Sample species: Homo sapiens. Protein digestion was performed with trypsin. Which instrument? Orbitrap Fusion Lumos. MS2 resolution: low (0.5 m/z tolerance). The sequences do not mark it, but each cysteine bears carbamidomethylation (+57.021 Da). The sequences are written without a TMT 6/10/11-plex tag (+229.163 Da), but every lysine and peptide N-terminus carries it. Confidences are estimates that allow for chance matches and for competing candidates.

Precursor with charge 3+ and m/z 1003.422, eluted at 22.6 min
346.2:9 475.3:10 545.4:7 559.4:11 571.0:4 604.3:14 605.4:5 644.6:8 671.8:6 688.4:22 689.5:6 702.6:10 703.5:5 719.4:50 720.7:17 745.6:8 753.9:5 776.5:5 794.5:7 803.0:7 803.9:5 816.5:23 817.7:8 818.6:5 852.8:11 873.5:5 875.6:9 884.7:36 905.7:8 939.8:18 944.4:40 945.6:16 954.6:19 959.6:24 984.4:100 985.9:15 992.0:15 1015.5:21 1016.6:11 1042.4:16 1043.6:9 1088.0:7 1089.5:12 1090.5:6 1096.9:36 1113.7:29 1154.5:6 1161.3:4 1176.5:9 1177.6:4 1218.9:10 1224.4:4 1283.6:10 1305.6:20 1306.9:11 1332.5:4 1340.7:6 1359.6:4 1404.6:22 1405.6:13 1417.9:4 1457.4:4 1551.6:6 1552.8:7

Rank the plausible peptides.
DTLEGAGDTSEVM[+15.9949]DTQAGS[+79.9663]VDEENGR
Reliability: 98%
Other possibilities: none

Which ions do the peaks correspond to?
{"346.2": "y3", "475.3": "y4", "559.4": "b3", "604.3": "y5", "605.4": "y5 isotope", "671.8": "y12^2+", "688.4": "b4", "689.5": "b4 isotope", "719.4": "y6", "745.6": "b5", "753.9": "y14-H3PO4^2+", "776.5": "b13^2+", "803.0": "y14^2+", "816.5": "b6", "852.8": "y15^2+", "873.5": "b7", "875.6": "b15-H2O^2+", "884.7": "b15^2+", "944.4": "y9-H3PO4", "984.4": "b17^2+", "1015.5": "y10-H3PO4", "1016.6": "y10-H3PO4 isotope", "1042.4": "y9", "1043.6": "y9 isotope", "1089.5": "b9", "1090.5": "b9 isotope", "1096.9": "y20^2+", "1113.7": "y10", "1161.3": "y22^2+", "1176.5": "b10 or y23-H3PO4^2+", "1218.9": "b22-H3PO4^2+", "1305.6": "b11", "1359.6": "y13-H3PO4", "1404.6": "b12", "1405.6": "b12 isotope", "1417.9": "b25^2+", "1457.4": "y13", "1551.6": "b13", "1552.8": "b13 isotope"}

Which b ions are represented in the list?
b3, b4, b5, b6, b7, b9, b11, b12, b13, b15, b17 and b25.